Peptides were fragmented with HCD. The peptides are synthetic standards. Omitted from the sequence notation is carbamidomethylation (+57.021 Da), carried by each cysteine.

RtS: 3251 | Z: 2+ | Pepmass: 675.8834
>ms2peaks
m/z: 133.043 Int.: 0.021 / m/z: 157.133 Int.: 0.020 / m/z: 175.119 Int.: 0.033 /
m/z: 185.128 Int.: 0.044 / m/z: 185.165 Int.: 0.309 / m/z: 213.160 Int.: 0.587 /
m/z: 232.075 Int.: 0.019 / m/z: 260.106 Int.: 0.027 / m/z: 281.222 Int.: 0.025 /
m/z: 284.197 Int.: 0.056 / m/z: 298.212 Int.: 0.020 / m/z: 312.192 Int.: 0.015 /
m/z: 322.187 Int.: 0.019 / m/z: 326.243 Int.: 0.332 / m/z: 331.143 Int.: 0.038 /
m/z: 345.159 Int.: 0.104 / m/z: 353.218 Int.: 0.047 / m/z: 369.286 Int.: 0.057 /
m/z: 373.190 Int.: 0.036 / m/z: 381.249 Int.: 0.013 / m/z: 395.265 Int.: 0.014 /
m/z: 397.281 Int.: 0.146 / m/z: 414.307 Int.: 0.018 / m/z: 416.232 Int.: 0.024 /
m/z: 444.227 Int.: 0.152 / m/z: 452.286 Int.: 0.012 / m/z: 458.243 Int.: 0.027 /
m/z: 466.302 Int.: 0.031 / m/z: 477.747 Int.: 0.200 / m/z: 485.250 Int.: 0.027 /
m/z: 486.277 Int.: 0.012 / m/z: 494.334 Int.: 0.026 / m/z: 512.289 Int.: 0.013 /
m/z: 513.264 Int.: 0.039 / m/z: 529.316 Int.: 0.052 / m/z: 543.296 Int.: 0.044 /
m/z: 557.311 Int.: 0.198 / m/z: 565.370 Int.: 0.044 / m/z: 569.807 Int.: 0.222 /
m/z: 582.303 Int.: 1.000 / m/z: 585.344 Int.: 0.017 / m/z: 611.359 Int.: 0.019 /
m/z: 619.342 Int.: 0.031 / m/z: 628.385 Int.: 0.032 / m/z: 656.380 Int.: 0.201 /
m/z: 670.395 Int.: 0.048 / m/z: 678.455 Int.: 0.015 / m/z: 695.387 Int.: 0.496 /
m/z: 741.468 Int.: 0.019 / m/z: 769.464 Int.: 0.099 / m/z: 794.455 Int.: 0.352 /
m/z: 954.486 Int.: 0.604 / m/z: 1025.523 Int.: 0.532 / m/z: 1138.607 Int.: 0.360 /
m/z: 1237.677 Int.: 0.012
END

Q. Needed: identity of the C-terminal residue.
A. Arginine (R)

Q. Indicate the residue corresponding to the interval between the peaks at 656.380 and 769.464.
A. The step is 113.084; leucine or isoleucine (L/I) has residue mass 113.084 and matches it.

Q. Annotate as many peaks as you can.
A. 175.119 [y1 +R], 322.187 [y2 +F], 485.250 [y3 +Y], 582.303 [y4 +P], 695.387 [y5 +I], 794.455 [y6 +V], 954.486 [y7 +C], 477.747 [y7^2+], 1025.523 [y8 +A], 513.264 [y8^2+], 1138.607 [y9 +L], 569.807 [y9^2+], 1237.677 [y10 +V], 619.342 [y10^2+], 213.160 [b2 +LV], 326.243 [b3 +L], 397.281 [b4 +A], 557.311 [b5 +C], 656.380 [b6 +V], 769.464 [b7 +I], 185.165 [a2], 369.286 [a4], 529.316 [a5], 628.385 [a6], 741.468 [a7], 157.133 [internal-LA-CO], 185.128 [internal-LA], 232.075 [internal-AC], 260.106 [internal-CV], 284.197 [internal-VLA], 331.143 [internal-ACV], 345.159 [internal-LAC], 373.190 [internal-CVI], 444.227 [internal-VLAC], 133.043 [C(cam) immonium]

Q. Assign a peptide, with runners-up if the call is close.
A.
1. LVLACVIPYFR - 99%

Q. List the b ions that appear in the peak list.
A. b2, b3, b4, b5, b6 and b7.

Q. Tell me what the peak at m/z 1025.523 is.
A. That peak, m/z 1025.523, is y8: the last 8 residues (ACVIPYFR), charge 1+.

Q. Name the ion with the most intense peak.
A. At m/z 582.303 the ion is y4, which denotes the last 4 residues (PYFR), charge 1+.